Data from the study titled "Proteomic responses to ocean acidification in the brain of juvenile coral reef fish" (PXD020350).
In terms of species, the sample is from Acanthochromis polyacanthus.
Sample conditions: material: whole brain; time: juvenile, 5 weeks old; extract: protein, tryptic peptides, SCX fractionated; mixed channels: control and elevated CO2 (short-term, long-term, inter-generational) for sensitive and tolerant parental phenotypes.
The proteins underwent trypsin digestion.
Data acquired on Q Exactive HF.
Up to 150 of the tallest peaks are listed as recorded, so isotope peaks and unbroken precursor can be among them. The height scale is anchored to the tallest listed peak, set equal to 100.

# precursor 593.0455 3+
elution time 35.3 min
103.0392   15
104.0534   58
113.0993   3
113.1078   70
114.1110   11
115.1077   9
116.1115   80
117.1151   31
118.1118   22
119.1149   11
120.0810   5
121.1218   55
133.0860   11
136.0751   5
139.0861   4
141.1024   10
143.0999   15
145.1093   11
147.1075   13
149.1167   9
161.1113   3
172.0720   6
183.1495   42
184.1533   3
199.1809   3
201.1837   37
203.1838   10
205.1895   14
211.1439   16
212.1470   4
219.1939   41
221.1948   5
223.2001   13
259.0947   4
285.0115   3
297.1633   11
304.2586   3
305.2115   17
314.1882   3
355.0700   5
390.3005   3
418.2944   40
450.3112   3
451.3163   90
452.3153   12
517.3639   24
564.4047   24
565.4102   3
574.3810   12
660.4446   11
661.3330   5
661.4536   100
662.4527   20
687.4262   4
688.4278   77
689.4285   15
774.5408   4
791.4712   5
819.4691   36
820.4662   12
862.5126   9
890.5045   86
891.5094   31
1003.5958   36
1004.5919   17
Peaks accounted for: y1 = 451.3163; y2 = 564.4047; y3 = 661.4536; y4 = 774.5408; b1 = 418.2944; b2 = 517.3639; b3 = 574.3810; b4 = 688.4278; b5 = 819.4691; b6 = 890.5045; b7 = 1003.5958; a1 = 390.3005; a5 = 791.4712; a6 = 862.5126; int(GN) = 172.0720; int(LP-CO) = 183.1495; int(LP) = 211.1439; immonium M = 104.0534; intact tag = 305.2115; tag reporter = 113.1078; tag reporter = 114.1110; tag reporter = 115.1077; tag reporter = 116.1115; tag reporter = 117.1151; tag reporter = 118.1118; tag reporter = 119.1149; tag reporter = 121.1218; int(LP-CO) isotope = 184.1533; int(LP) isotope = 212.1470; y1 isotope = 452.3153; y2 isotope = 565.4102; y3 isotope = 662.4527; b4 isotope = 689.4285; b5 isotope = 820.4662; b6 isotope = 891.5094; b7 isotope = 1004.5919
Proposed sequence: (itraq8)-LVGNMALLPLK(itraq8) [secure, 99%]
Formula: C68[13C]14H145N19[15N]2O19S; Mass error: -0.6 ppm; Explained intensity: 80%; Source protein: Actin-related protein 2/3 complex subunit 3 (A0A3Q1FLW9); Measured neutral mass: 1776.115 Da